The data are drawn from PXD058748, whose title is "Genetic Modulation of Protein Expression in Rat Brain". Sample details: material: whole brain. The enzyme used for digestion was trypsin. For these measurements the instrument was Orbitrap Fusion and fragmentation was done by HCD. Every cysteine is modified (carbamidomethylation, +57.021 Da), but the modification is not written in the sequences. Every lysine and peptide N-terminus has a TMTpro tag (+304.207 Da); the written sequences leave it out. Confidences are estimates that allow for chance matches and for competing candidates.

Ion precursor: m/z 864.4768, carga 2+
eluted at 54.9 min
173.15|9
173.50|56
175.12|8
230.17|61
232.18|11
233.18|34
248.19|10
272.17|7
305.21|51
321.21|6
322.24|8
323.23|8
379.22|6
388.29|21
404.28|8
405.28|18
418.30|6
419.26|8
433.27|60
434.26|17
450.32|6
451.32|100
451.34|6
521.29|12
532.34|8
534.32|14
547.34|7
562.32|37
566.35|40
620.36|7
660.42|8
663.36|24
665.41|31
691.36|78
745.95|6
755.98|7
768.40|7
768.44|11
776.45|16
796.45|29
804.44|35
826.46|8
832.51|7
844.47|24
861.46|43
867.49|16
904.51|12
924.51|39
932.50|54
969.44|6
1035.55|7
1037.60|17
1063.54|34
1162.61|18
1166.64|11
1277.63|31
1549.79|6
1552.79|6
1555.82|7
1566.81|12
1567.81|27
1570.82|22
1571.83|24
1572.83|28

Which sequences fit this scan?
QEELGAMVDK 99%

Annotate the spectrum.
305.21 is intact tag | 405.28 is a(1) | 433.27 is b(1) | 451.32 is y(1) | 534.32 is a(2) | 562.32 is b(2) | 566.35 is y(2) | 663.36 is a(3) | 665.41 is y(3) | 691.36 is b(3) | 776.45 is a(4) | 796.45 is y(4) | 804.44 is b(4) | 861.46 is b(5) | 867.49 is y(5) | 904.51 is a(6) | 924.51 is y(6) | 932.50 is b(6) | 1035.55 is a(7) | 1037.60 is y(7) | 1063.54 is b(7) | 1162.61 is b(8) | 1166.64 is y(8) | 1277.63 is b(9)

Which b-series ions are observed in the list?
b1, b2, b3, b4, b5, b6, b7, b8 and b9.

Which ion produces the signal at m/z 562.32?
Assignment for m/z 562.32: b(2), i.e. the first 2 residues (QE), charge 1+.

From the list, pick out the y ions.
y1, y2, y3, y4, y5, y6, y7 and y8.

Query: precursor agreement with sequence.
m/z calculated: 864.4783. Resulting error: -1.7 ppm.